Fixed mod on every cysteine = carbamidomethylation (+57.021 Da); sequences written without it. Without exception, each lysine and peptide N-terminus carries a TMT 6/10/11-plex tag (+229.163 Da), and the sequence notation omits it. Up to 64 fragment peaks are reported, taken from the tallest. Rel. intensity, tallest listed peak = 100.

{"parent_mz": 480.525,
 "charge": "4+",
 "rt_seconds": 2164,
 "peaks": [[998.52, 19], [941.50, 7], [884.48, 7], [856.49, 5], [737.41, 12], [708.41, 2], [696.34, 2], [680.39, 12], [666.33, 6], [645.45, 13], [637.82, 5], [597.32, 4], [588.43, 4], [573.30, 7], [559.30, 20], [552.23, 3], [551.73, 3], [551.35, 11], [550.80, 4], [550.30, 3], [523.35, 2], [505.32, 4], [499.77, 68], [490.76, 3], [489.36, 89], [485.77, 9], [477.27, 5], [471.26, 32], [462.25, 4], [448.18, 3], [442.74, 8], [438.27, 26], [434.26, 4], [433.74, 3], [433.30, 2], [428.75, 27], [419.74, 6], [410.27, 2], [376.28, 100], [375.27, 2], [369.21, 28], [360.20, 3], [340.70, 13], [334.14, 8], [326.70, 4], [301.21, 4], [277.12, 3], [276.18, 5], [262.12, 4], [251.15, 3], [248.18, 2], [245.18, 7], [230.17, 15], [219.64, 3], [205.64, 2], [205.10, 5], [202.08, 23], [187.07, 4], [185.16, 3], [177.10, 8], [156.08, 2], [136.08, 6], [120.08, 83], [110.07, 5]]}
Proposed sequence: AHLEGFGGFEGVIK [0.99]
Chemical formula: C84[13C]8H141N19[15N]2O23
Explained intensity: 82%
Precursor neutral mass: 1918.071 Da
Stretches of unproven order: none
Ions assigned:
110.07,imm(H)
120.08,imm(F)
177.10,int(GF-CO)
187.07,int(EG)
205.10,int(GF)
219.64,b2²⁺
230.17,whole tag
245.18,y2²⁺
251.15,int(HL)
262.12,int(GFG)
276.18,b3²⁺
277.12,int(FE)
301.21,b1
334.14,int(EGF)
340.70,b4²⁺
360.20,b5-H2O²⁺
369.21,b5²⁺
376.28,y1
410.27,a2
433.74,b6-H2O²⁺
438.27,b2
442.74,b6²⁺
462.25,b7-H2O²⁺
471.26,b7²⁺
489.36,y2
490.76,b8-H2O²⁺
499.77,b8²⁺
523.35,a3
551.35,b3
573.30,b9²⁺
588.43,y3
637.82,b10²⁺
645.45,y4
666.33,b11²⁺
680.39,b4
737.41,b5
856.49,a6
884.48,b6
941.50,b7
998.52,b8

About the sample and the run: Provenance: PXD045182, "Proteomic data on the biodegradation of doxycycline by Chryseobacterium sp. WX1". organism=Chryseobacterium sp. P567. The sample: strain: WX1; material: cells; time: 24 h; medium: doxycycline degradation medium. Protein cleavage by trypsin. Spectra were acquired by HCD fragmentation; the instrument was Orbitrap Exploris 480.